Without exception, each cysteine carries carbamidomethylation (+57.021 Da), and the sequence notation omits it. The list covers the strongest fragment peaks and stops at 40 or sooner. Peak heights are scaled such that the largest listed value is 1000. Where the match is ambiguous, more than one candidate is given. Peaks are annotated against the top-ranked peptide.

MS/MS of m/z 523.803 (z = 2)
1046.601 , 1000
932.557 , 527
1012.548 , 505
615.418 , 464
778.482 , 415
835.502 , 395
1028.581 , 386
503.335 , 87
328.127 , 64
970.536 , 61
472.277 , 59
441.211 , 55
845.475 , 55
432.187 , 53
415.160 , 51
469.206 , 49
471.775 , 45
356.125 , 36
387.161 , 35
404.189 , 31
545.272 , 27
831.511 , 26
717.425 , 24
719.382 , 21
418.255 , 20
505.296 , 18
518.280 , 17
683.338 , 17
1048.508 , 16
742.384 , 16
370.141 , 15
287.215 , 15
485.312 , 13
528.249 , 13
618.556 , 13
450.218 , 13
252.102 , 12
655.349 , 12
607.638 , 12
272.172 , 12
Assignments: 615.42 -> y4, 778.48 -> y5, 835.50 -> y6, 418.26 -> y6^2+, 932.56 -> y7, 432.19 -> b4, 545.27 -> b5, 485.31 -> y3-NH3, 415.16 -> b4-NH3, 528.25 -> b5-NH3, 404.19 -> a4, 1046.60 -> prec
Interpretation: NPGYIK[+86.0368]LR, probability 0.85 / other, probability 0.15
Modified residues: hydroxyisobutyrylation on K6
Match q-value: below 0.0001
From protein: Prohibitin-2 (Phb2, O35129)
Protein positions: 245-252
Observed mass: 1045.591 Da
Residues whose order the peaks leave open: K6-R8

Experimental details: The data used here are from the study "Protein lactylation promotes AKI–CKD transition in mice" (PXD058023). Source organism: Mus musculus. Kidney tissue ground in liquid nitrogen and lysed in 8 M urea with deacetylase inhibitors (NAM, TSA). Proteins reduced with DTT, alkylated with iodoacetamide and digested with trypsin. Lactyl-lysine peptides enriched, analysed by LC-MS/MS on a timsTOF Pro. Experimental condition: material: kidney. Protein digestion was performed with trypsin. MS instrument: timsTOF Pro. The peak lists were processed by MaxQuant, which moves fragments of known charge to their 1+ m/z.